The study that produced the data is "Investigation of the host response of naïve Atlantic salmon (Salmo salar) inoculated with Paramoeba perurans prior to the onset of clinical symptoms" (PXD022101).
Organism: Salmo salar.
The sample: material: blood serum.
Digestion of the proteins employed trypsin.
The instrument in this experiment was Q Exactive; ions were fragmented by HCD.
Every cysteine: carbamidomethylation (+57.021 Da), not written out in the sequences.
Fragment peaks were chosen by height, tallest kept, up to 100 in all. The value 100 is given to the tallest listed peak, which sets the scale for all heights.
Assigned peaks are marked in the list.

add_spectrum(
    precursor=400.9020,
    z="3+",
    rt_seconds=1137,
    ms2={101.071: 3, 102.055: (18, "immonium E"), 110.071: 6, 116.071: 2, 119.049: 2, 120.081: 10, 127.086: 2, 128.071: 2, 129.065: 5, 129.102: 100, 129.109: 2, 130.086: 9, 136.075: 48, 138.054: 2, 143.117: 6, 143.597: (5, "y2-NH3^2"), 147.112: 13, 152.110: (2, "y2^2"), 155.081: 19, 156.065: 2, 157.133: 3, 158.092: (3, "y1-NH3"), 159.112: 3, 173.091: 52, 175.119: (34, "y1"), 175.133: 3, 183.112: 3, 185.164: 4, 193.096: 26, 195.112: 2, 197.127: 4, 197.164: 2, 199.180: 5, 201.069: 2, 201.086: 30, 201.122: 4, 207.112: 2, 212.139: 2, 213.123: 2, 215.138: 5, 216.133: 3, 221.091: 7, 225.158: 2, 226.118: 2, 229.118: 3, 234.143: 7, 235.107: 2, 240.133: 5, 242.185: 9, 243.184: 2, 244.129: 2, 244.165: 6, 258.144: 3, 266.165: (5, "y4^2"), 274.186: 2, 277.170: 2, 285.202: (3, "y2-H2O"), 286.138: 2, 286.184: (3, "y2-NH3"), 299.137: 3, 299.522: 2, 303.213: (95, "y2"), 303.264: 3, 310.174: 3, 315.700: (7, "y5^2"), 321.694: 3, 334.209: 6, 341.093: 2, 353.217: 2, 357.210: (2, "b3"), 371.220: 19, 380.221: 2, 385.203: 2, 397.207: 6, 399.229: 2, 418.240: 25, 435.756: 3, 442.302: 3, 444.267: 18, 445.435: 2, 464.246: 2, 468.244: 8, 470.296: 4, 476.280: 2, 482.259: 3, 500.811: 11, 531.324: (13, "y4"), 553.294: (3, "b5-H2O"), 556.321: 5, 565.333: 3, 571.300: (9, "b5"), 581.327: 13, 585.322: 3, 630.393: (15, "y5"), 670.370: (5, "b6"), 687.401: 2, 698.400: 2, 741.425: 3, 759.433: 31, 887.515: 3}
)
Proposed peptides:
- KVEDVVEVKR: 0.95
Modified residues: none
Elemental formula: C52H93N15O17
Error: -2.7 ppm
Share of listed intensity explained: 25%
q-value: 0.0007
Protein: Leukocyte cell-derived chemotaxin-2-like (LOC106567508, A0A1S3LN43)
Position in protein: 62-71
Protein's organism: Salmo salar
Precursor neutral mass: 1199.684 Da
Stretches of unproven order: K1-E3, D4-V5, E7-V8